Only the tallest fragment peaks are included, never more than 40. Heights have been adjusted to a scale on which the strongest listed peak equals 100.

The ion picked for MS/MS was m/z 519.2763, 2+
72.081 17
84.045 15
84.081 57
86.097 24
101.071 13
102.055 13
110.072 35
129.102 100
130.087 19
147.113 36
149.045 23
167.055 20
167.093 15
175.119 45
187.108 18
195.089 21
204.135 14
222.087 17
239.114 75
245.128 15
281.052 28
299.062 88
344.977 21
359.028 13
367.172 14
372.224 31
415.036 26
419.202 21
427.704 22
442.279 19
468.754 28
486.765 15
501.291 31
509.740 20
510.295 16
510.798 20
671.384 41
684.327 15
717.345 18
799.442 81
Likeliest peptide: THQTQPGIR - firm, 99%
Elemental formula: C43H72N16O14; Mass error: -3.2 ppm; Cleavages seen: 5 of 8; Neutral mass: 1036.538 Da; Order taken from the database: T4-Q5, P6-I8
Ions assigned:
| m/z | ion |
|---|---|
| 799.442 | y7 |
| 239.114 | b2 |
| 175.119 | y1 |
| 671.384 | y6 |
| 110.072 | imm(H) |
| 468.754 | y8 2+ |
| 86.097 | imm(L/I) |
| 442.279 | y4 |
| 84.045 | imm(Q-NH3) |
| 367.172 | b3 |
| 101.071 | imm(Q) |

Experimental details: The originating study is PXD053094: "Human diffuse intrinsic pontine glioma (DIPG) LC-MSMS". The material is from Homo sapiens. Sample details: material: anti-Flag immunoprecipitate from whole-cell lysate; extract: Flag affinity pull-down, SDS-PAGE gel bands. For digestion, trypsin was used. Instrument: Q Exactive HF; fragmentation: HCD.